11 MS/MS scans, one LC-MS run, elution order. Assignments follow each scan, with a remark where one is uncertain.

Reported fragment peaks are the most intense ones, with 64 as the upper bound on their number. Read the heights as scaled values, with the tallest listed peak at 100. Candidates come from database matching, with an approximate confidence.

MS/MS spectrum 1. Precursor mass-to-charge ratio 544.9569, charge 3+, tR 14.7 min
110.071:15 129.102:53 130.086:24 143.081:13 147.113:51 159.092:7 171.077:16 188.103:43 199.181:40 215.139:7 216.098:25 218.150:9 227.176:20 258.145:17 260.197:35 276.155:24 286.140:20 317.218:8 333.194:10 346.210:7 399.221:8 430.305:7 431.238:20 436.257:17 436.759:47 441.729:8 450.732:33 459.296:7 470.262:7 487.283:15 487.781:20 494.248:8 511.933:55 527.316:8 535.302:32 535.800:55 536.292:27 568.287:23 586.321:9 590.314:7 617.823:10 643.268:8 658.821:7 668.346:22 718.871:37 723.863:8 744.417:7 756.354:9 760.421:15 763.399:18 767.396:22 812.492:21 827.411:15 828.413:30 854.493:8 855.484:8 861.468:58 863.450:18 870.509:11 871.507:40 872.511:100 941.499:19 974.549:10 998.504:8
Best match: VPTTVHC[+71.0371]DHLIQAK (0.90)
Identified fragments: y1 147.113; y2 218.150; y3 346.210; y4 459.296; y8 998.504; y9(2+) 568.287; y10(2+) 617.823; y11(2+) 668.346; y12(2+) 718.871; y13(2+) 767.396; y13(3+) 511.933; b4 399.221; y1-H2O 129.102; y1-NH3 130.086; immonium H 110.071

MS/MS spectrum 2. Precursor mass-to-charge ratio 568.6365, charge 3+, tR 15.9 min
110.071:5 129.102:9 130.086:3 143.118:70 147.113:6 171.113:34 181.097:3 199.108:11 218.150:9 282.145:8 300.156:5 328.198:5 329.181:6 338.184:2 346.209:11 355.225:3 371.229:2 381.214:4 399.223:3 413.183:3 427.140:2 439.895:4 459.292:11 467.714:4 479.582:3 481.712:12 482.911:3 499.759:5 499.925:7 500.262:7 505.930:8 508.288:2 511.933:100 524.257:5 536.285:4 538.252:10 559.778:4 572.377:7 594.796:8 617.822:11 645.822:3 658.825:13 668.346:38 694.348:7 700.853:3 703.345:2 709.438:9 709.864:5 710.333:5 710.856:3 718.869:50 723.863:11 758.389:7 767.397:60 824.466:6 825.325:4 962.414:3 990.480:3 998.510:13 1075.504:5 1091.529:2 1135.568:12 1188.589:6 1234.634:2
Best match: AVPTTVHC[+71.0371]DHLIQAK (0.90)
Identified fragments: y1 147.113; y2 218.150; y3 346.209; y4 459.292; y5 572.377; y6 709.438; y6(2+) 355.225; y7 824.466; y8 998.510; y8(2+) 499.759; y9 1135.568; y10 1234.634; y10(2+) 617.822; y11(2+) 668.346; y12(2+) 718.869; y12(3+) 479.582; y13(2+) 767.397; y13(3+) 511.933; b2 171.113; y1-H2O 129.102; y1-NH3 130.086; y3-H2O 328.198; y3-NH3 329.181; y9-NH3(2+) 559.778; y12-H2O(2+) 709.864; y13-H2O(2+) 758.389; a2 143.118; internal PT-H2O 181.097; internal PT 199.108; internal PTT-H2O 282.145; internal PTT 300.156; internal TVH 338.184; internal VPTT 399.223; internal HC[+71.0371]D 427.140; internal PTTVH 536.285; internal PTTVHC[+71.0371] 710.333; immonium H 110.071

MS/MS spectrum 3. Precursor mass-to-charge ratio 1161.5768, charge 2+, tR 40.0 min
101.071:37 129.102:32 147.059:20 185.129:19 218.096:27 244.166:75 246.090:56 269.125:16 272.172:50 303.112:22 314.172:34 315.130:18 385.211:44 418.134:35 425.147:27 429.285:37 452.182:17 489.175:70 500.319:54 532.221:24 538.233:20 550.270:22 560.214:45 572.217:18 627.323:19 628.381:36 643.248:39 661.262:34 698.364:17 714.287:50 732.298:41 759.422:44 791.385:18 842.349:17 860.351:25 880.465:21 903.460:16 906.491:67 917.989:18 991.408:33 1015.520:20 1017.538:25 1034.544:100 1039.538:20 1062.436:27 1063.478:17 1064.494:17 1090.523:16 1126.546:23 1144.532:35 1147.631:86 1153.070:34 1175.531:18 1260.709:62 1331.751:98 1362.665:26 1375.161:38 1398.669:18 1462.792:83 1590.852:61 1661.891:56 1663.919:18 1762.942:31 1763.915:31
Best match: AC[+71.0371]QDATAQMALLQFMQAGKPK (0.90)
Identified fragments: y2 244.166; y4 429.285; y5 500.319; y6 628.381; y7 759.422; y8 906.491; y9 1034.544; y10 1147.631; y11 1260.709; y12 1331.751; y13 1462.792; y14 1590.852; y15 1661.891; y16 1762.942; b2 246.090; b4 489.175; b5 560.214; b6 661.262; b7 732.298; b8 860.351; b9 991.408; b10 1062.436; b11 1175.531; y1-H2O 129.102; b6-H2O 643.248; b7-H2O 714.287; b8-H2O 842.349; b13-H2O 1398.669; a2 218.096; a5 532.221; precursor-NH3(2+) 1153.070; internal AL 185.129; internal C[+71.0371]Q 303.112; internal QDA 315.130; immonium Q 101.071

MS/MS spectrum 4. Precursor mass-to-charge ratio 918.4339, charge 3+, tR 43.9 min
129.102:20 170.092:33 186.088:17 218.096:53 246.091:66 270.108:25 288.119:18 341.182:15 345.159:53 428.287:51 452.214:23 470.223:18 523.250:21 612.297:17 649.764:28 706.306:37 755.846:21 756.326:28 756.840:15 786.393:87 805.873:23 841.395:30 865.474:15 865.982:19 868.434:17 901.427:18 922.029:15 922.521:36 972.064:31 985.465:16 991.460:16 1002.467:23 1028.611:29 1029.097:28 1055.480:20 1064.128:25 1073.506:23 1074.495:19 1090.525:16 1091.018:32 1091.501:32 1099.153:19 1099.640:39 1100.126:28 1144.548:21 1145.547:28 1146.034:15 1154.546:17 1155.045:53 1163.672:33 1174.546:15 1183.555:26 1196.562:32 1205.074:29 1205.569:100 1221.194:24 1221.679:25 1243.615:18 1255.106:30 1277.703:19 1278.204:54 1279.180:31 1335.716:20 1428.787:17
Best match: NMVTGAAQMDGAILVVAATDGPMPQTR plus a potassium ion in place of a proton (+37.956 Da), site not determined (0.40) / something else (0.60)
Identified fragments: y7 786.393; y8 901.427; y9 1002.467; y10 1073.506; y11 1144.548; y12 1243.615; y21(2+) 1090.525; y23(2+) 1154.546; y24(2+) 1205.074; b2 246.091; b3 345.159; y23-H2O(2+) 1145.547; y23-NH3(2+) 1146.034; y24-NH3(2+) 1196.562; a2 218.096; internal DGP 270.108; internal ATD 288.119; y21(2+) 13C 1091.018

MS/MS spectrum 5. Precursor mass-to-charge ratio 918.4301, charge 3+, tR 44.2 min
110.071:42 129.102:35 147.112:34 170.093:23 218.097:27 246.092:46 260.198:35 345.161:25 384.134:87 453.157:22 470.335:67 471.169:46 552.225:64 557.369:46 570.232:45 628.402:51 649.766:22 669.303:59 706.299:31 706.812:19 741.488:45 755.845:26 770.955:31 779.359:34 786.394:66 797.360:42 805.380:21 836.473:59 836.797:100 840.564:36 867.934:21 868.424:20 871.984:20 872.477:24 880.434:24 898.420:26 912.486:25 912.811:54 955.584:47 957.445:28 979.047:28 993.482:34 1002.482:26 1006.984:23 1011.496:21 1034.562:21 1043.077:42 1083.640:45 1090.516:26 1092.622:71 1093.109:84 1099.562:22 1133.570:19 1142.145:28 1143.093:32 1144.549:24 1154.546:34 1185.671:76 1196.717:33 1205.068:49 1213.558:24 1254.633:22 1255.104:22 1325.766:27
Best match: NMVTGAAQMDGAILVVAATDGPMPQTR and a calcium ion in place of two protons (+37.947 Da), position not fixed by the fragments (0.40) / something else (0.60)
Identified fragments: y7 786.394; y11 1144.549; y21(2+) 1090.516; y23(2+) 1154.546; y24(2+) 1205.068; b2 246.092; b3 345.161; a2 218.097

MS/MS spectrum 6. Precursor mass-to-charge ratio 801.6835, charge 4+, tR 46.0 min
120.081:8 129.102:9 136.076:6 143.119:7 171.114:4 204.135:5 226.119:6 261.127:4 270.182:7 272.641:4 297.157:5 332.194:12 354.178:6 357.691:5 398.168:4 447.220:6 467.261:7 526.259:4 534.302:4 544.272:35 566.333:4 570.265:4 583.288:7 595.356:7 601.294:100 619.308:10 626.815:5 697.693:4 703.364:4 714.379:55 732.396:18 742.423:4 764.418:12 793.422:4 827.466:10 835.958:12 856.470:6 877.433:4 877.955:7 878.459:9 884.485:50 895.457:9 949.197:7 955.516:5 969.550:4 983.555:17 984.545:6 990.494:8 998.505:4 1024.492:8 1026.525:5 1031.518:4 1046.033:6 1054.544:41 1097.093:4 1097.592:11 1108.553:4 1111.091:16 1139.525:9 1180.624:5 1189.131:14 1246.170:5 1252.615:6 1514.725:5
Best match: KHM(+15.99)GNKQLIDGLDFSLPPGGIVGVIGPN(+0.98)GAGK (0.75) / KH(+15.99)MGNKQLIDGLDFSLPPGGIVGVIGPN(+0.98)GAGK (0.05) / something else (0.20)
Identified fragments for the first candidate: y2 204.135; y4 332.194; y5 447.220; y6 544.272; y6(2+) 272.641; y7 601.294; y8 714.379; y8(2+) 357.691; y11 969.550; y1-H2O 129.102; internal GIV 270.182; internal PN(+0.98)GAG 398.168; immonium F 120.081

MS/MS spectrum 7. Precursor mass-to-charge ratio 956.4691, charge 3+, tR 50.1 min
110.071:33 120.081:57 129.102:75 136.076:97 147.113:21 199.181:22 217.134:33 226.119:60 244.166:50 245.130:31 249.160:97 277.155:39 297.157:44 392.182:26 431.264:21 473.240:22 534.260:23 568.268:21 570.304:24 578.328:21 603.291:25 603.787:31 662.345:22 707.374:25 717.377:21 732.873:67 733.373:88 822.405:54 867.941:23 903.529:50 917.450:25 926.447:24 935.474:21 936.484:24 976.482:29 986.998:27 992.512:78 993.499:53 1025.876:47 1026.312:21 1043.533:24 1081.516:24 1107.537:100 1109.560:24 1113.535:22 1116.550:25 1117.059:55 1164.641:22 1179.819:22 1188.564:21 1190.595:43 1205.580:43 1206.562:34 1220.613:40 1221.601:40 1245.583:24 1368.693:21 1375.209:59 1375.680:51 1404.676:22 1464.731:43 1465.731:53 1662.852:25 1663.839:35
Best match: no peptide assigned

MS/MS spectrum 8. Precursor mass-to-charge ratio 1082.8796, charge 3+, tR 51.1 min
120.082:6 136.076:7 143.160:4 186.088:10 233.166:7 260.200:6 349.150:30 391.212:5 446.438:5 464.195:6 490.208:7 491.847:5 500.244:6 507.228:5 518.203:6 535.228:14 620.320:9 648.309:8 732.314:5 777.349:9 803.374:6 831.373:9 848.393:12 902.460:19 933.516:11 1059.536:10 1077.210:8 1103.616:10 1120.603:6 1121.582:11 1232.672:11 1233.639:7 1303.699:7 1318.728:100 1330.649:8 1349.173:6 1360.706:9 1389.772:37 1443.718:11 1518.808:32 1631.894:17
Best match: FATETFNYDKLLPMNTGAEAVETALKLCR (0.90)
Identified fragments: y3 391.212; y8 933.516; y10 1103.616; y11 1232.672; y12 1303.699; y13 1360.706; y17(2+) 902.460; y24(2+) 1349.173; b11 1330.649; b12 1443.718; precursor-NH3(3+) 1077.210; immonium F 120.082; immonium Y 136.076

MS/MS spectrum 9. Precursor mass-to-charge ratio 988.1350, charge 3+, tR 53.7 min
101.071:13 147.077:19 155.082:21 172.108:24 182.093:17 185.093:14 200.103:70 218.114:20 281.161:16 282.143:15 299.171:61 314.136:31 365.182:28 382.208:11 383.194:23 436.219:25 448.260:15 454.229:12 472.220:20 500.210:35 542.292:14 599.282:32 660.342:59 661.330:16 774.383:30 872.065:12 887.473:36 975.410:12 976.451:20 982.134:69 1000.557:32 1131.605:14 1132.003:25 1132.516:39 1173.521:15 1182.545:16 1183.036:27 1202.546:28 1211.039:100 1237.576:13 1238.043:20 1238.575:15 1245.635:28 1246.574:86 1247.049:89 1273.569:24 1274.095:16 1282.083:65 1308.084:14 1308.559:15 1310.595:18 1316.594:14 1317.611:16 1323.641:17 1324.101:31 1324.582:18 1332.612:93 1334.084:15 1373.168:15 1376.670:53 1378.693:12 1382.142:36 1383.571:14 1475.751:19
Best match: QAVTAAGTGC(+71.04)MAALDAERYLASLEEIAQ and a potassium ion in place of a proton (+37.956 Da), position not fixed by the fragments (0.40) / something else (0.60)
Identified fragments: y1 147.077; y2 218.114; y20(2+) 1132.003; y21(2+) 1182.545; y22(2+) 1211.039; y23(2+) 1246.574; y24(2+) 1282.083; y25(2+) 1332.612; y26(2+) 1382.142; b2 200.103; b3 299.171; b6 542.292; b14 1317.611; b19(2+) 976.451; b25(2+) 1316.594; y21-H2O(2+) 1173.521; y22-NH3(2+) 1202.546; y23-H2O(2+) 1237.576; y23-NH3(2+) 1238.043; y24-NH3(2+) 1273.569; y25-NH3(2+) 1324.101; b2-H2O 182.093; b3-H2O 281.161; b3-NH3 282.143; b4-H2O 382.208; b4-NH3 383.194; b5-NH3 454.229; b25-NH3(2+) 1308.084; a1 101.071; a2 172.108; precursor-H2O(3+) 982.134

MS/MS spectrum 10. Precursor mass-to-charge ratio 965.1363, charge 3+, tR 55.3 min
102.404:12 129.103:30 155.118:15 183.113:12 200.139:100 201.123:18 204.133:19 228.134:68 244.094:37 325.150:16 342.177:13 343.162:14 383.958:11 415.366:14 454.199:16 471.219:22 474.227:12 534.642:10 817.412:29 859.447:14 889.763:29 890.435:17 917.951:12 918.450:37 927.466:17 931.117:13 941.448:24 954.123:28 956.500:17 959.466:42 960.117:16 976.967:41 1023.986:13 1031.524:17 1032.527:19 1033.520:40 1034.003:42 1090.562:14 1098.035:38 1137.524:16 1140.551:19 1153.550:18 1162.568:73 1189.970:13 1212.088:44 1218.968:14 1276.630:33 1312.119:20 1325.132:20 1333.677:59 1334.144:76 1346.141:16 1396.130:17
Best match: unknown

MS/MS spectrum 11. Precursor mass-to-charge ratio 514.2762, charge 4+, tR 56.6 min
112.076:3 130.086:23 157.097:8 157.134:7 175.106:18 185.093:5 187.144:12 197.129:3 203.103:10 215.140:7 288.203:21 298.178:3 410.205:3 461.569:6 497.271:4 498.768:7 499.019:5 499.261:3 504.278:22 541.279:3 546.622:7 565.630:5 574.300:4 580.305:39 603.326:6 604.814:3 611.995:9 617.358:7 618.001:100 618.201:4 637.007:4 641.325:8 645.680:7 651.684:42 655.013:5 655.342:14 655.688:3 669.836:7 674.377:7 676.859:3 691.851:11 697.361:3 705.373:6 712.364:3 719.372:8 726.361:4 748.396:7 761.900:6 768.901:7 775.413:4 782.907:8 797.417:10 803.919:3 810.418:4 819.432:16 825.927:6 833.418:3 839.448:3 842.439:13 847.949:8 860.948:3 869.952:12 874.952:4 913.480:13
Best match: not identified

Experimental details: Species in the dataset: Cellulophaga lytica and Pseudosulfitobacter pseudonitzschiae. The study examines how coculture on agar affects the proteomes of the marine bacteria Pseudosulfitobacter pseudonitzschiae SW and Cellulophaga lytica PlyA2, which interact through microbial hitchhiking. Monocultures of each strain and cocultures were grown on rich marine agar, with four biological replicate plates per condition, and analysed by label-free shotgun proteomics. The sample: material: cells from agar colonies; medium: RMAR agar (1.2% agar). Protease used: trypsin. Instrument = Orbitrap Exploris 480; fragmentation = HCD.